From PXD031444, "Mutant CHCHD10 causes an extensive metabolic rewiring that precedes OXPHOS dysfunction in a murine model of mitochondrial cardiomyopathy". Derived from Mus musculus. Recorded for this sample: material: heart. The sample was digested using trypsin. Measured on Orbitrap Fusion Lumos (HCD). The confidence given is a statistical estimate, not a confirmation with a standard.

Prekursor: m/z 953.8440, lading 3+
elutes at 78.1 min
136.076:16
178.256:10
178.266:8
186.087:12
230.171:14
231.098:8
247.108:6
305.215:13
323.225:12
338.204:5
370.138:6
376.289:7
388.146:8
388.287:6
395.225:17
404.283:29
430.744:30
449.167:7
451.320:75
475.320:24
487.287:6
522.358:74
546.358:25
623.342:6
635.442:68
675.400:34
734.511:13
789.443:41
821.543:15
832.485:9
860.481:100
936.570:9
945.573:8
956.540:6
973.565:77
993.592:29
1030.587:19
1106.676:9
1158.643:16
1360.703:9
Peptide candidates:
1) (+304.21)-VAAENAIGQSDYTEIGDSVLAK(+304.21) (secure, 99%)
PTMs: a TMTpro tag on the N-terminus and a TMTpro tag on K22
Formula: C112[13C]14H205N27[15N]4O43
Monoisotopic mass: 2858.5159 Da
Precursor mass error: -2.0 ppm
Intensity explained: 85%
Species: Mus musculus
Precursor neutral mass: 2858.510 Da
Stretches of unproven order: S10-D11, Y12-E14
Marked peaks:
  451.32 y(1)
  522.36 y(2)
  635.44 y(3)
  734.51 y(4)
  821.54 y(5)
  936.57 y(6)
  993.59 y(7)
  1106.68 y(8)
  404.28 b(1)
  475.32 b(2)
  546.36 b(3)
  675.40 b(4)
  789.44 b(5)
  860.48 b(6)
  973.57 b(7)
  1030.59 b(8)
  1158.64 b(9)
  1360.70 b(11)
  956.54 b(7)-NH3
  376.29 a(1)
  832.49 a(6)
  945.57 a(7)
  186.09 int. NA
  231.10 int. TE
  388.15 int. GQSD
  136.08 Imm-Y
  305.22 intact tag